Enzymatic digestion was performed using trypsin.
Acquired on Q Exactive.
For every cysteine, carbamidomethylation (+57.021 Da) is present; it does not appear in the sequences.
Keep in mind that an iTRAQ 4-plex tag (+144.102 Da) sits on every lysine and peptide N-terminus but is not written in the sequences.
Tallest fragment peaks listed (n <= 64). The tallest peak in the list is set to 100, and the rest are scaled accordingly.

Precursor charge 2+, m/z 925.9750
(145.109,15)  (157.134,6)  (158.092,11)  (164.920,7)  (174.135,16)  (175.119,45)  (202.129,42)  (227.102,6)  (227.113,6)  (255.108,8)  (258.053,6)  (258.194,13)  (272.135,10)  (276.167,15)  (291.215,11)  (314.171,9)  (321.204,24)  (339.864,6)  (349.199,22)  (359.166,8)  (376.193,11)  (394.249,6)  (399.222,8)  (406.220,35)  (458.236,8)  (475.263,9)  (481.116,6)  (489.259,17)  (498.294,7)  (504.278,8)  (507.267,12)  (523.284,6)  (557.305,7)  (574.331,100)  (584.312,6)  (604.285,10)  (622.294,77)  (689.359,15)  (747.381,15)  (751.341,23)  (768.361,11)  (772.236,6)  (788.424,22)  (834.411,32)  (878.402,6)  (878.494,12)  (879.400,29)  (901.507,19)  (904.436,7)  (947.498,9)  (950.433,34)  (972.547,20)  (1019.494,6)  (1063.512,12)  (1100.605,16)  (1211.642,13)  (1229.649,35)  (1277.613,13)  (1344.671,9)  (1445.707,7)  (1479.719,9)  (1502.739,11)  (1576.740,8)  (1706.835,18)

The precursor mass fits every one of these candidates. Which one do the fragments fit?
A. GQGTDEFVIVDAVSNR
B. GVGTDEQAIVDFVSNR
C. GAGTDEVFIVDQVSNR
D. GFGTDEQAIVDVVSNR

Candidate D: GFGTDEQAIVDVVSNR.

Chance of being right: 99%
What each peak is: 145.109 [cleaved tag], 158.092 [y1-NH3], 174.135 [a1], 175.119 [y1], 202.129 [b1], 272.135 [y2-NH3], 314.171 [internal VDV], 321.204 [a2], 349.199 [b2], 359.166 [y3-NH3], 376.193 [y3], 399.222 [internal AIVD], 406.220 [b3], 458.236 [y4-NH3], 475.263 [y4], 489.259 [b4-H2O], 507.267 [b4], 557.305 [y5-NH3], 574.331 [y5], 604.285 [b5-H2O], 622.294 [b5], 689.359 [y6], 751.341 [b6], 788.424 [y7], 879.400 [b7], 901.507 [y8], 950.433 [b8], 972.547 [y9], 1063.512 [b9], 1100.605 [y10], 1211.642 [y11-H2O], 1229.649 [y11], 1277.613 [b11], 1344.671 [y12], 1445.707 [y13], 1502.739 [y14]